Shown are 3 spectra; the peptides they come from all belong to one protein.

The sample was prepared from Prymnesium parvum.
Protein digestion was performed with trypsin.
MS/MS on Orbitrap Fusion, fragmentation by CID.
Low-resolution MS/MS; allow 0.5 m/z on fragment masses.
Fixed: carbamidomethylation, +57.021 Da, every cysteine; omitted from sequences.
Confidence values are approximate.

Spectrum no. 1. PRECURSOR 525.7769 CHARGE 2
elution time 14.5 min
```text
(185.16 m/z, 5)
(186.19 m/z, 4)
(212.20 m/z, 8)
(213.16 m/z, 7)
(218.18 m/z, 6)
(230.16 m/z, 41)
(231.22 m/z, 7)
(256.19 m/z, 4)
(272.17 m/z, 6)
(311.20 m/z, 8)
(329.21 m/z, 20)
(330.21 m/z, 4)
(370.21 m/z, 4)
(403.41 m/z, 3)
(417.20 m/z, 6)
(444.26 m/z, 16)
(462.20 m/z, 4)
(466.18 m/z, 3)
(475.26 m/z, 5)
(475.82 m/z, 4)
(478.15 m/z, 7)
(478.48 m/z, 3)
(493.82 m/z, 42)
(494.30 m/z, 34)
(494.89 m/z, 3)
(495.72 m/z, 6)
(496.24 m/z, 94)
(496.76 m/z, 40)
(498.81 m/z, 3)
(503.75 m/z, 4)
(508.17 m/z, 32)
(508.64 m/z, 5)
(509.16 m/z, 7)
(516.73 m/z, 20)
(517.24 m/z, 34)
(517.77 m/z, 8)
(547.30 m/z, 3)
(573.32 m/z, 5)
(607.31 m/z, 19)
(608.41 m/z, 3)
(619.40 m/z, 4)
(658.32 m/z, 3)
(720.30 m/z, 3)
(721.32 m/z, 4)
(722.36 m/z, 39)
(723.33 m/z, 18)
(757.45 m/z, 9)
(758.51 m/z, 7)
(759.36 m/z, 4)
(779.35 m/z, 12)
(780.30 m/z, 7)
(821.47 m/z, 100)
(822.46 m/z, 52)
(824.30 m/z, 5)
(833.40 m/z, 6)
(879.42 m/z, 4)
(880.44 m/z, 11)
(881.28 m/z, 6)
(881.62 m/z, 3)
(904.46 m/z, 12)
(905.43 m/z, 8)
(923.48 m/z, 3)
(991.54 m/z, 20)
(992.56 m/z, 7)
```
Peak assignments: [(218.18, "y2"), (607.31, "y5"), (722.36, "y6"), (821.47, "y7"), (475.26, "y8++"), (230.16, "b2"), (329.21, "b3"), (444.26, "b4"), (573.32, "b5"), (720.30, "b6"), (833.40, "b7"), (904.46, "b8"), (212.20, "b2-H2O"), (311.20, "b3-H2O"), (517.24, "precursor-H2O++"), (608.41, "y5 13C"), (723.33, "y6 13C"), (822.46, "y7 13C"), (905.43, "b8 13C")]
Possible sequences:
- TKVDEM[Oxidation]IAK (firm)

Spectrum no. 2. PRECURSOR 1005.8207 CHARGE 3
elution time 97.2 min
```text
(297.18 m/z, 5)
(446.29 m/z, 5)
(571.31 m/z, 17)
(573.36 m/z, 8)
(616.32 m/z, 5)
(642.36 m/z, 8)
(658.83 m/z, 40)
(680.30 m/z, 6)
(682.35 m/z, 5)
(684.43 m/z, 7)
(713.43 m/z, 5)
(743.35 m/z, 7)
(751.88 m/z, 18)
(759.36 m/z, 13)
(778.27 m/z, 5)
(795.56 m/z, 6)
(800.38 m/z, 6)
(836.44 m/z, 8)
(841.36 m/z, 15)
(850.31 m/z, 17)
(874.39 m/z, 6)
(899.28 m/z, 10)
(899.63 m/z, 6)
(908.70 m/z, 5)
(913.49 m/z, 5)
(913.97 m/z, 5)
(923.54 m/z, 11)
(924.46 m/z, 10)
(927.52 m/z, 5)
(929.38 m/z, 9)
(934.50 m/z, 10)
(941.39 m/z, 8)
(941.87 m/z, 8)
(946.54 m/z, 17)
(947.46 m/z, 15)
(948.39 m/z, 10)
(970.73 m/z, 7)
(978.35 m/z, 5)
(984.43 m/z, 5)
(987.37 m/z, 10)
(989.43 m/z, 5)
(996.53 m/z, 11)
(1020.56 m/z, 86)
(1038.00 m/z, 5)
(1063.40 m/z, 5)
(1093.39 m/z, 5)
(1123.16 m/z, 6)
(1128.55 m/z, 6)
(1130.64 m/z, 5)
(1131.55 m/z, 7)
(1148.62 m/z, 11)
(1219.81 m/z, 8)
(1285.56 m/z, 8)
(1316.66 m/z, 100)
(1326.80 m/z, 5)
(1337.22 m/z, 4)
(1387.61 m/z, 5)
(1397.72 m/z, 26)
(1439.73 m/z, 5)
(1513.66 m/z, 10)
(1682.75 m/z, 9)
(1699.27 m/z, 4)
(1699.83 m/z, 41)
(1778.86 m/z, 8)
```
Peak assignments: [(446.29, "y4"), (680.30, "y6"), (795.56, "y7"), (1020.56, "y9"), (1148.62, "y10"), (1316.66, "y12"), (658.83, "y12++"), (751.88, "y13++"), (1123.16, "y20++"), (1337.22, "y24++"), (1387.61, "y25++"), (941.39, "b9"), (1513.66, "b14"), (1699.83, "b15"), (850.31, "b15++"), (899.28, "b16++"), (934.50, "b17++"), (1285.56, "b23++"), (1130.64, "y10-H2O"), (1131.55, "y10-NH3"), (682.35, "b6-H2O"), (841.36, "b15-H2O++"), (1778.86, "b16-H2O"), (913.49, "a9"), (923.54, "y8 or b9-H2O")]
Possible sequences:
- QLTEDIAGLKEEDAWPAQPQDAYGLEK (firm)

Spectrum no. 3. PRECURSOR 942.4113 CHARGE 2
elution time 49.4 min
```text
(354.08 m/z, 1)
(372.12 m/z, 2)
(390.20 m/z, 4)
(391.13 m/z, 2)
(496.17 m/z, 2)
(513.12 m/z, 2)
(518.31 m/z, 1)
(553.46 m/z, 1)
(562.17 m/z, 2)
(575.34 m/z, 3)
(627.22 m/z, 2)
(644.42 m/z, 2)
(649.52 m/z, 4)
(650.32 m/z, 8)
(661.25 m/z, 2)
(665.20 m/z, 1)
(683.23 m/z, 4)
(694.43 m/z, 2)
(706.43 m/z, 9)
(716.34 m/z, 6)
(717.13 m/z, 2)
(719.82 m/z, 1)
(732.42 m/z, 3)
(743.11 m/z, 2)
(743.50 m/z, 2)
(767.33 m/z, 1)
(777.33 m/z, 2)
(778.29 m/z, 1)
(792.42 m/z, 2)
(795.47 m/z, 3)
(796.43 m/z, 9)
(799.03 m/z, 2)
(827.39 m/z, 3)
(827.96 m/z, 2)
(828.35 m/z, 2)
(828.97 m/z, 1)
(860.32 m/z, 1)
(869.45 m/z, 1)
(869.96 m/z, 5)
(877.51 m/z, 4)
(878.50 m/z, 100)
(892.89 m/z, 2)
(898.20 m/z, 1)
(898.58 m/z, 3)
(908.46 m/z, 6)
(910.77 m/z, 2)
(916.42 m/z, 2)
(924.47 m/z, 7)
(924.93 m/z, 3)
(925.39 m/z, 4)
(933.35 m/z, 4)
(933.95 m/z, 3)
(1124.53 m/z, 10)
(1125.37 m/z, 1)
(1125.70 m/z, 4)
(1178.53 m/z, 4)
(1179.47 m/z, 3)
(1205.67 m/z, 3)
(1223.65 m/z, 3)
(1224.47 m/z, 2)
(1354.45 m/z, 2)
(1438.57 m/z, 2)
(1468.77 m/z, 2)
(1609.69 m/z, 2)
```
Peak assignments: [(390.20, "y3"), (518.31, "y4"), (575.34, "y5"), (706.43, "y6"), (908.46, "y8"), (1124.53, "y10"), (1223.65, "y11"), (827.39, "y15++"), (661.25, "b6"), (1178.53, "b11"), (1609.69, "b15"), (1205.67, "y11-H2O"), (743.50, "b7-NH3"), (796.43, "b15-H2O++"), (732.42, "a7"), (933.35, "precursor-H2O++"), (1125.37, "y10 13C"), (1179.47, "b11 13C"), (1224.47, "y11 13C")]
Possible sequences:
- VMGQNMVSESDMGKDKQ (firm)

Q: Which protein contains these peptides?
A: NAD-dependent epimerase/dehydratase domain-containing protein (AB1Y20_003681, A0AB34J5H8).

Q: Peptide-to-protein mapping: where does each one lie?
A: QLTEDIAGLKEEDAWPAQPQDAYGLEK (142-168), TKVDEMIAK (328-336), VMGQNMVSESDMGKDKQ (348-364).

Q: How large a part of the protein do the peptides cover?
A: Coverage 15% (53/364 residues).